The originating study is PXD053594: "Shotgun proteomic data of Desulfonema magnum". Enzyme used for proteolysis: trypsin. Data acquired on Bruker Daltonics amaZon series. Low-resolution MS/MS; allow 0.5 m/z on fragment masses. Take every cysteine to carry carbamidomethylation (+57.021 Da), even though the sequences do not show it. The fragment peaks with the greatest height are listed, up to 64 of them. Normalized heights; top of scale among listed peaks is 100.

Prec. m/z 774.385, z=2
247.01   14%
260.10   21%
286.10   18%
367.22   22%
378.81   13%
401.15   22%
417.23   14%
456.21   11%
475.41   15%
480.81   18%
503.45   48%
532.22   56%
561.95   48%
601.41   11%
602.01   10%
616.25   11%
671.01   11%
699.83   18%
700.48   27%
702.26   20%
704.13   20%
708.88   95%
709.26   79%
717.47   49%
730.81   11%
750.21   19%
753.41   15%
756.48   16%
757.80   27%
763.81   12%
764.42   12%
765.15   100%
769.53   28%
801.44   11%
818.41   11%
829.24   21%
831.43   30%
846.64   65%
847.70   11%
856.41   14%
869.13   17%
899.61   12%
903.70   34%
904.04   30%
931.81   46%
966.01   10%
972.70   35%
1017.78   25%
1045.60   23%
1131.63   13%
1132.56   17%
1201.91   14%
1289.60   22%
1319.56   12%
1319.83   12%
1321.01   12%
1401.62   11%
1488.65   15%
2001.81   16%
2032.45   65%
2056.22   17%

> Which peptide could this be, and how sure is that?
- MPGMDGIETLNEIK	almost certain

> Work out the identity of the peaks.
260.10 (y2 +IK); 503.45 (y4 +NE); 616.25 (y5 +L); 717.47 (y6 +T); 846.64 (y7 +E); 1131.63 (y10 +DGI); 1319.83 (y12 +GM); 708.88 (y13²⁺ +P); 286.10 (b3 +MPG); 417.23 (b4 +M); 532.22 (b5 +D); 702.26 (b7 +GI); 831.43 (b8 +E); 1045.60 (b10 +TL); 1401.62 (b13 +NEI); 700.48 (y6-NH3); 765.15 (prec-H2O²⁺); 847.70 (y7+i); 1321.01 (y12+i)

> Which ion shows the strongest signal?
The peak at m/z 765.15 is prec-H2O²⁺: the whole peptide after loss of water.

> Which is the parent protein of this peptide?
Two component system response regulator (dnm_056160, A0A975BR56), residues 57 to 70.

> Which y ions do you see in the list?
y2, y4, y5, y6, y7, y10, y12 and y13.

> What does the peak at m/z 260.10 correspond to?
Ion y2 is the peak at m/z 260.10: the last 2 residues (IK), charge 1+.